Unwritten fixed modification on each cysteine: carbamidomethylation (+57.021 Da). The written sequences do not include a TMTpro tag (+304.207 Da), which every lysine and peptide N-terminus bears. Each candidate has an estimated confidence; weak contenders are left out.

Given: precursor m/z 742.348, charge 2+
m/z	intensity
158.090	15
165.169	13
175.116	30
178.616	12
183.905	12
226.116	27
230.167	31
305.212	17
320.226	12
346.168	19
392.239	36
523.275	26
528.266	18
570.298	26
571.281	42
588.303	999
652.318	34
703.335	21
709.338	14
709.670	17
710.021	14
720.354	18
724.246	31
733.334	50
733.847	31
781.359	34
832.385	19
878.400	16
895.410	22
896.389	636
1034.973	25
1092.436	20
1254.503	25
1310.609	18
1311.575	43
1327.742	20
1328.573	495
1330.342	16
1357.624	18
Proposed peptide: SMEEDPQTSR (very strong)
Elemental formula: C53[13C]7H99N15[15N]2O24S
Share of listed intensity explained: 70%
Backbone bonds with an ion: 6 of 9
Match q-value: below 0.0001
Observed mass: 1482.681 Da
Residues whose order the peaks leave open: P6-S9
Peak identities: 158.090 is y1-NH3, 175.116 is y1, 226.116 is int. PQ, 305.212 is intact tag, 346.168 is y3-NH3, 392.239 is b1, 523.275 is b2, 570.298 is y5-H2O, 571.281 is y5-NH3, 588.303 is y5, 652.318 is b3, 703.335 is y6, 733.334 is precursor-H2O²⁺, 733.847 is precursor-NH3²⁺, 781.359 is b4, 832.385 is y7, 896.389 is b5, 1092.436 is y9

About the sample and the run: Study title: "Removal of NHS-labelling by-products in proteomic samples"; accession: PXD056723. The study covers Homo sapiens and Bos taurus. Tryptic digests labelled with TMTpro, quenched/treated with Tris, hydroxylamine or methylamine (or methanol, ammonium hydroxide for protein mix, 3 h); channels pooled and phosphopeptides enriched with magnetic Zr IMAC beads; LC-MS/MS on Orbitrap Ascend. Sample details: strain: Expi293; material: cell line tryptic peptides; treatment: Tris quench. Digestion was done with trypsin. Which instrument and fragmentation? Orbitrap Ascend and HCD.